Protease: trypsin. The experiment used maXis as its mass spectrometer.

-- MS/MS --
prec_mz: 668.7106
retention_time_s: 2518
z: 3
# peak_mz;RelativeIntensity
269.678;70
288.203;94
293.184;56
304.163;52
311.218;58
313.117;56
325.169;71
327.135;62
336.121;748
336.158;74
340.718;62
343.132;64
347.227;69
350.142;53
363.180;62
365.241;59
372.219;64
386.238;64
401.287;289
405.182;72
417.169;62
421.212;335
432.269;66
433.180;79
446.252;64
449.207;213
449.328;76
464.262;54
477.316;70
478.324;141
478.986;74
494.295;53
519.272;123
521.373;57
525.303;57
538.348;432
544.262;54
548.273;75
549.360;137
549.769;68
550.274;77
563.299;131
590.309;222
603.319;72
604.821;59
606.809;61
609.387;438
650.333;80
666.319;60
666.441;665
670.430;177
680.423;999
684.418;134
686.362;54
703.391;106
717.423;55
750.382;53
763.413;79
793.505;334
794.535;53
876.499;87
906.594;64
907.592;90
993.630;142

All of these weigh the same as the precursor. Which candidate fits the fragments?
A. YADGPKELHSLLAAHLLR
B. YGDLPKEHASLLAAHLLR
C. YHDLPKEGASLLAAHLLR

Option B, YGDLPKEHASLLAAHLLR.

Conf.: secure, 99%
Annotated peaks: 269.678 (y4^2); 288.203 (y2); 336.121 (b3); 340.718 (y6^2); 401.287 (y3); 421.212 (a4); 449.207 (b4); 538.348 (y4); 549.769 (b10^2); 550.274 (b10^2 iso1); 563.299 (internal-PKEHA); 609.387 (y5); 650.333 (internal-PKEHAS); 680.423 (y6); 793.505 (y7); 906.594 (y8); 993.630 (y9)